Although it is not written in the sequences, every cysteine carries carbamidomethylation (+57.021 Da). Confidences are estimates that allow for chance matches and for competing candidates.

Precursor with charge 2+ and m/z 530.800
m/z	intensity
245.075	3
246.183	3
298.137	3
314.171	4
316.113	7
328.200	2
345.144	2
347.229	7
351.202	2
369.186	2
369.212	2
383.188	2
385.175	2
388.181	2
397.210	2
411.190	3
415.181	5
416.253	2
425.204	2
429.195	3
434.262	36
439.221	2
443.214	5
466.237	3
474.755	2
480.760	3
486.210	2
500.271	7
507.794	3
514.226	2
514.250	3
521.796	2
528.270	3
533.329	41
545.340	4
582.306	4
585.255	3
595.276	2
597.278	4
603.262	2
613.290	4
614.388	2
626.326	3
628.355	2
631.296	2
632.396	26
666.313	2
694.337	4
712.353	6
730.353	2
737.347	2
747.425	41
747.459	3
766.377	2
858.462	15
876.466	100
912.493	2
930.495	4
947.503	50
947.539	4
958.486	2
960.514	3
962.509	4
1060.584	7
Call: LAEDVVSTVK - high
Formula: C46H81N11O17 | Theoretical neutral mass: 1059.5812 Da | Explained intensity: 77% | Bonds covered: 8 of 9 | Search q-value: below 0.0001 | Organism: Brucella abortus | Order taken from the database: V9-K10
Assignments: 246.183 [y2] | 347.229 [y3] | 434.262 [y4] | 533.329 [y5] | 632.396 [y6] | 747.425 [y7] | 876.466 [y8] | 947.503 [y9] | 314.171 [b3] | 429.195 [b4] | 528.270 [b5] | 416.253 [y4-H2O] | 614.388 [y6-H2O] | 858.462 [y8-H2O] | 411.190 [b4-H2O] | 500.271 [a5] | 521.796 [p-H2O 2+] | 1060.584 [p] | 245.075 [int(ED)] | 316.113 [int(AED)] | 415.181 [int(AEDV)] | 443.214 [int(EDVV)]

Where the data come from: The specimen is from Brucella abortus. Digestion protease: trypsin. The mass spectrometer was timsTOF Pro.